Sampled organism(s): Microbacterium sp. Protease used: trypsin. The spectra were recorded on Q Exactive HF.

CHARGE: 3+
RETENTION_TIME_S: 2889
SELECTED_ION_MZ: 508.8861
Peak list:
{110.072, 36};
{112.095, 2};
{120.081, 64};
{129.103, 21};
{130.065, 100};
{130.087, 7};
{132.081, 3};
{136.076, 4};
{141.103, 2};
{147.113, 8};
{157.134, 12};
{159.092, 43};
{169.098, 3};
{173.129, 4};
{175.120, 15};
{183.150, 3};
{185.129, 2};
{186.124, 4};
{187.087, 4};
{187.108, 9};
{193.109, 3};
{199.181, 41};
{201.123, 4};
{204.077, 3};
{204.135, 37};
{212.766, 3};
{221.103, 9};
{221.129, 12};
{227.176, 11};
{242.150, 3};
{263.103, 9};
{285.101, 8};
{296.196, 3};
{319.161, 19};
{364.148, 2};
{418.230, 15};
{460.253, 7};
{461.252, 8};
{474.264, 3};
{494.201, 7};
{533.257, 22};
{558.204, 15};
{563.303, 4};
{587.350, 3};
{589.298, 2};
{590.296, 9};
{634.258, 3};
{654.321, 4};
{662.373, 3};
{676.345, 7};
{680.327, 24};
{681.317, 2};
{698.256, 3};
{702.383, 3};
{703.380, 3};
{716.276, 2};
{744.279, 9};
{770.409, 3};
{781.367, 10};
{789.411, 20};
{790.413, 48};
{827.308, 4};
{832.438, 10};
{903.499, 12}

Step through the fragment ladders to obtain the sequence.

The neutral mass calculated from the precursor m/z 508.8861 and charge 3+ is 1523.636 Da.

y ladder, read from the C-terminal end, beginning with water plus a proton (19.018):
y1 147.113: +128.095 = K
y2 204.135: +57.022 = G
y3 319.161: +115.026 = D
y4 418.230: +99.069 = V
y5 533.257: +115.027 = D
y6 680.327: +147.070 = F
y7 781.367: +101.040 = T
Gap between the last y ion and the whole peptide (MH+): 743.28 = an open gap

b ions in order from the N-terminus, measured from a proton (1.007):
b2 285.101: +284.094 = a gap that may be H + M(+15.99) (this step gives no order)
b? 558.204: +273.103 = a gap that may be C(+57.02) + L/I, or S + W (this step gives no order)
b? 744.279: +186.075 = W

These steps get as far as (284.094 Da)(273.103 Da)WTFDVDGK, leaving the gaps open.

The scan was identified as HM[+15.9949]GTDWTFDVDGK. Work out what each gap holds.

- HM[+15.9949]: calculated 284.094, observed 284.094
- GTD: calculated 273.096, observed 273.103
The peptide's calculated mass is 1523.635 Da.

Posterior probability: 0.99
Explained peaks:
ion	m/z
immonium H	110.072
immonium F	120.081
y1-H2O	129.103
y1-NH3	130.087
y1	147.113
immonium W	159.092
y2-H2O	186.124
y2-NH3	187.108
y2	204.135
b2-CH4SO	221.103
internal FD	263.103
b2	285.101
y3	319.161
internal TFD	364.148
y4	418.230
b5-CH4SO	494.201
y5	533.257
b5	558.204
y6	680.327
b6	744.279
y7	781.367
b7-H2O	827.308
Looks chimeric with: ILSIEGVER (2+, m/z 508.29): y1 175.120, b2 227.176, y4 460.253, y5 589.298, y6 702.383, y7 789.411